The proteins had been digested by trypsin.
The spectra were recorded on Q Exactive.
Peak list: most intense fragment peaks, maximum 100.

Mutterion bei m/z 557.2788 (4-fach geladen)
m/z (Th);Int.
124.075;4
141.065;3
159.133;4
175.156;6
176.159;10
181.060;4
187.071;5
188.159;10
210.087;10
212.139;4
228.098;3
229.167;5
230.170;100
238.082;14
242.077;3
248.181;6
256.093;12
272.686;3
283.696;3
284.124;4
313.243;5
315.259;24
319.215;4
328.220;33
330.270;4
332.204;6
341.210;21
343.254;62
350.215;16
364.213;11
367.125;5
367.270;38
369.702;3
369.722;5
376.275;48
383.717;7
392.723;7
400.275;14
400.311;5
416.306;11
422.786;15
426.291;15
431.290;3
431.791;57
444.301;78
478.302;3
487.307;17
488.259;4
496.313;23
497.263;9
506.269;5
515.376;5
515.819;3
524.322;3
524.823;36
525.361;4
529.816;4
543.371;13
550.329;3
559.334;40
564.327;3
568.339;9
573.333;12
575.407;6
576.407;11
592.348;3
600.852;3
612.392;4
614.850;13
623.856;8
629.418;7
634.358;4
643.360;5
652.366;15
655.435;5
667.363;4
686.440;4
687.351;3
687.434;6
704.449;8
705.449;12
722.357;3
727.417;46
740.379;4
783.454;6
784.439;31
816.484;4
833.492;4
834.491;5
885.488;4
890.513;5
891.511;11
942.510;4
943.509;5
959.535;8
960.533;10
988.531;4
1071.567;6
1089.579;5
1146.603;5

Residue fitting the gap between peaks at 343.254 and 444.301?
The step is 101.047; threonine (T) has residue mass 101.048 and matches it.

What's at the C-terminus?
Lysine (K)

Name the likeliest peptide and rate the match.
[TMT6plex]-LTVS[Phospho]DGES[Phospho]GEEK[TMT6plex]K[TMT6plex] (confidence 99%)

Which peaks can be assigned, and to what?
230.17: tag ion, 444.30: b2, 343.25: b1, 431.79: y3++, 376.28: y1, 727.42: b5-H3PO4, 559.33: y6-H3PO4++, 367.27: y2++, 524.82: y5++, 784.44: b6-H3PO4, 315.26: a1, 496.31: y4++, 487.31: y4-H2O++, 350.22: y5+++, 426.29: b2-H2O, 652.37: y8-H3PO4++, 422.79: y3-H2O++, 543.37: b3, 416.31: a2, 623.86: y7-H3PO4++, 515.38: a3, 187.07: GE internal, 612.39: b4-H3PO4, 525.36: b3-H2O, 515.82: y5-H2O++

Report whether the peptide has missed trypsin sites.
missed=1; after K12.

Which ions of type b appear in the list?
b1, b2 and b3.

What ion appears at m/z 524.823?
That peak, m/z 524.823, is y5++: the last 5 residues (GEEKK), charge 2+.